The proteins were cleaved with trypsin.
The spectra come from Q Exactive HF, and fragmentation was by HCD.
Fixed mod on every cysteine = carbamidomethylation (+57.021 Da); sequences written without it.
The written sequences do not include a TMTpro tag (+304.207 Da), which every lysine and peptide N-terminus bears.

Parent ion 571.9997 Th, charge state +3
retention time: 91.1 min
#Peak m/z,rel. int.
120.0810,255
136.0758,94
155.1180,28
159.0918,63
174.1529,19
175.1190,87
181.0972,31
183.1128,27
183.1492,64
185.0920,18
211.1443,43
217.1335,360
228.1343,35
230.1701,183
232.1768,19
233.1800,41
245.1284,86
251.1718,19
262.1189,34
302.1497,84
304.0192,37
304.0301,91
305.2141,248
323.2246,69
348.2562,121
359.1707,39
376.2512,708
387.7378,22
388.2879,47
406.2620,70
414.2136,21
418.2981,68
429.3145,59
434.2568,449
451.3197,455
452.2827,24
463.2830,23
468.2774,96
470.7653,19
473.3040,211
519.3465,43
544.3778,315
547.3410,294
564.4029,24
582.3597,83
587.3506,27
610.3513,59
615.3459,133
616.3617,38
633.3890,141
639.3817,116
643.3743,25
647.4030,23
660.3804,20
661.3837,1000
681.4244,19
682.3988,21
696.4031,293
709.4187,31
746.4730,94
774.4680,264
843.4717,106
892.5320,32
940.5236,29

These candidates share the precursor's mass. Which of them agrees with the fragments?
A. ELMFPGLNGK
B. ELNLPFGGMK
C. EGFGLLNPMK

(B)
How many b and y ions match? 3 for A, 11 for B and 3 for C.

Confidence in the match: secure
What each peak is: 451.3197 = y1, 582.3597 = y2, 639.3817 = y3, 696.4031 = y4, 843.4717 = y5, 940.5236 = y6, 470.7653 = y6++, 434.2568 = b1, 547.3410 = b2, 661.3837 = b3, 774.4680 = b4, 643.3743 = b3-H2O, 406.2620 = a1, 519.3465 = a2, 633.3890 = a3, 746.4730 = a4, 183.1492 = internal LP-CO, 211.1443 = internal LP, 217.1335 = internal PF-CO, 228.1343 = internal LN, 245.1284 = internal PF, 262.1189 = internal FGG, 302.1497 = internal PFG, 359.1707 = internal PFGG, 120.0810 = imm F, 305.2141 = cleaved tag